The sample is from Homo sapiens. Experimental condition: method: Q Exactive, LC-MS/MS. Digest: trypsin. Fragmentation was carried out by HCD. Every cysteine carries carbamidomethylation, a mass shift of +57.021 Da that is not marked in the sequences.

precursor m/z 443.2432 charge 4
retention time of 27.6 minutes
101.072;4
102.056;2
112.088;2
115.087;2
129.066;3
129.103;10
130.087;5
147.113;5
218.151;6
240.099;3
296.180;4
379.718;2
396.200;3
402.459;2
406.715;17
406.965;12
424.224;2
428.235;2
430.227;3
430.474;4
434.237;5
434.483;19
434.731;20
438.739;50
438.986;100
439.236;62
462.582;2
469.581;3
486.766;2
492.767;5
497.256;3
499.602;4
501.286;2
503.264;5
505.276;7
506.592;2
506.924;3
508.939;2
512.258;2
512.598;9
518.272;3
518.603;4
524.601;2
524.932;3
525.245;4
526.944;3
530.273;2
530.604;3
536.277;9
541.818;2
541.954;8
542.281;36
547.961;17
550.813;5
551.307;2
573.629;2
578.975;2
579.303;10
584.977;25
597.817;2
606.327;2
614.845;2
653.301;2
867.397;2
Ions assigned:
- 147.11: y1
- 218.15: y2
- 296.18: y7^3
- 501.29: y8^2
- 550.81: y9^2
- 614.85: y10^2
- 505.28: y12^3
- 547.96: y13^3
- 518.27: b12^3
- 541.95: b13^3
- 129.10: y1-H2O
- 130.09: y1-NH3
- 492.77: y8-NH3^2
- 606.33: y10-NH3^2
- 240.10: b2-NH3
- 396.20: b3-NH3
- 525.25: b4-NH3
- 653.30: b5-NH3
- 867.40: b7-NH3
- 512.26: b8-NH3^2
- 101.07: a1
- 438.74: precursor-H2O^4
- 438.99: precursor-NH3^4
- 102.06: imm E
- 112.09: imm R-NH3
- 439.24: precursor-NH3^4 13C
- 518.60: b12^3 13C
Sequence: QQREQVDRNIREAK
Estimated confidence: 99%
Modifications: none | Molecular formula: C71H124N28O25 | Calculated monoisotopic mass: 1768.9292 Da | Error: +8.2 ppm | Intensity explained: 58% | From protein: Paraspeckle component 1 (PSPC1, Q8WXF1) | Position in protein: 288-301 | Species: Homo sapiens | Precursor neutral mass: 1768.944 Da | Residues the ladder does not order: R3-E4, R8-E12